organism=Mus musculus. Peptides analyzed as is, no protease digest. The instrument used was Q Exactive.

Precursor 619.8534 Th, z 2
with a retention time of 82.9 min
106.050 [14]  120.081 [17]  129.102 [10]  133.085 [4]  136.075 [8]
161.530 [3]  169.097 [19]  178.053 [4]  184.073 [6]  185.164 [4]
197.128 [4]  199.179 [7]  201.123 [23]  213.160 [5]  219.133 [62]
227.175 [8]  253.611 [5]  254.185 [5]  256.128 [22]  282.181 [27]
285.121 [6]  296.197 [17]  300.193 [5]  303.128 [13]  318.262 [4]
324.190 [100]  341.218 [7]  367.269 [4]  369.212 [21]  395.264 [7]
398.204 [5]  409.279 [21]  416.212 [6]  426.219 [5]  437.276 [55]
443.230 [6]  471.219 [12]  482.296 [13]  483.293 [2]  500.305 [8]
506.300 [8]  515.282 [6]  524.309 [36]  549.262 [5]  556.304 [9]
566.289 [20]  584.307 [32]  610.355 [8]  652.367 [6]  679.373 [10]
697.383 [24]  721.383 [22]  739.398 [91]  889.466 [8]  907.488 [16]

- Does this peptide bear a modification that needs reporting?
  Yes, cyclisation to pyroglutamate on the N-terminus.

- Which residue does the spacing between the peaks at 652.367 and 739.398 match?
  They sit 87.031 apart, and that matches serine (S) (residue mass 87.032).

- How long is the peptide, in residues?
  The peptide is 12 residues long.

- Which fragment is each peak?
  - y_1 +S, 106.050
- y_2 +L, 219.133
- y_5 +PAI, 500.305
- b_3 +(pyro)-QIV, 324.190
- b_4 +L, 437.276
- b_5 +S, 524.309
- b_6 +Q, 652.367
- b_7 +S, 739.398
- b_9 +PA, 907.488
- y_2-H2O, 201.123
- y_5-H2O, 482.296
- y_7-H2O, 697.383
- b_5-H2O, 506.300
- b_7-H2O, 721.383
- b_9-H2O, 889.466
- a_2, 197.128
- a_3, 296.197
- a_4, 409.279
- int(PA), 169.097
- int(IV-CO), 185.164
- int(IL-CO), 199.179
- int(IV), 213.160
- int(IL), 227.175
- int(SPA), 256.128
- int(PAI), 282.181
- int(SQS-H2O), 285.121
- int(VLS), 300.193
- int(SQS), 303.128
- int(SPAI), 369.212
- int(PAIL), 395.264
- int(LSQS), 416.212

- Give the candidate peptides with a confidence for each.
  (pyro)-QIVLSQSPAILS (near certain)

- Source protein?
  Ig-like domain-containing protein (Q5XFY8), residues 23 to 34 (not unique: other genes encoding it, 1).

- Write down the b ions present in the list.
  b3, b4, b5, b6, b7 and b9.